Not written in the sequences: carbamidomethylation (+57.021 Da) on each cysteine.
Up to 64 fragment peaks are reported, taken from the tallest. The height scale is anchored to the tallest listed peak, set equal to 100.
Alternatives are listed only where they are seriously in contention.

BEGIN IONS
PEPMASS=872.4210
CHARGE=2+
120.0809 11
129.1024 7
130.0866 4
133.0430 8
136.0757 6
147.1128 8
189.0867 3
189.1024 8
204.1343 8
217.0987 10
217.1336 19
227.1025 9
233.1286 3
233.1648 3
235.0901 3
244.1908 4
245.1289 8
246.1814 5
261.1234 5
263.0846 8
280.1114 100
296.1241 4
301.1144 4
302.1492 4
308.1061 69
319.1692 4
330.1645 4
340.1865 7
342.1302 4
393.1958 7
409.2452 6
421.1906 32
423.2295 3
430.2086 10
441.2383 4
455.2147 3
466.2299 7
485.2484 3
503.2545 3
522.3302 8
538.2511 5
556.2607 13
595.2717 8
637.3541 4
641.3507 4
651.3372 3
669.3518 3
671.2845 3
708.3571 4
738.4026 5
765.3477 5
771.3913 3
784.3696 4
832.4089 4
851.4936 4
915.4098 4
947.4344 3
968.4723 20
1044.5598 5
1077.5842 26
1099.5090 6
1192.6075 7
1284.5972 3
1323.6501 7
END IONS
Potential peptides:
  CFIMDPELTDLYVK - almost certain
Theoretical neutral mass: 1742.8259 Da | Matched intensity: 63% | Bond coverage: 11 of 13 | From protein: Vacuolar protein sorting-associated protein 16 homolog (LOC118270078, A0A9R0F7I5) | Organism: Spodoptera frugiperda | Measured neutral mass: 1742.827 Da | Order not fixed by the main ion series: C1-F2, P6-E7
Peaks accounted for: 147.11 y1, 246.18 y2, 409.25 y3, 522.33 y4, 637.35 y5, 738.40 y6, 851.49 y7, 1077.58 y9, 1192.61 y10, 1323.65 y11, 308.11 b2, 421.19 b3, 129.10 y1-H2O, 130.09 y1-NH3, 133.04 a1, 280.11 a2, 393.20 a3, 227.10 internal-PE, 330.16 internal-LTD, 340.19 internal-PEL, 342.13 internal-DPE, 455.21 internal-DPEL, 556.26 internal-PELTD, 120.08 imm(F), 136.08 imm(Y)

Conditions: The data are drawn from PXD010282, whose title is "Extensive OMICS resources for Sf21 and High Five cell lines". Organisms in this study: Spodoptera frugiperda and Trichoplusia ni. Sample details: strain: Sf21; material: cells; extract: tryptic peptides, high pH reversed-phase prefractionated; method: MaxQuant Andromeda peak list, HCD FTMS. Proteins were proteolysed with trypsin. Fragment m/z values are singly charged equivalents where a charge could be assigned, and as recorded otherwise.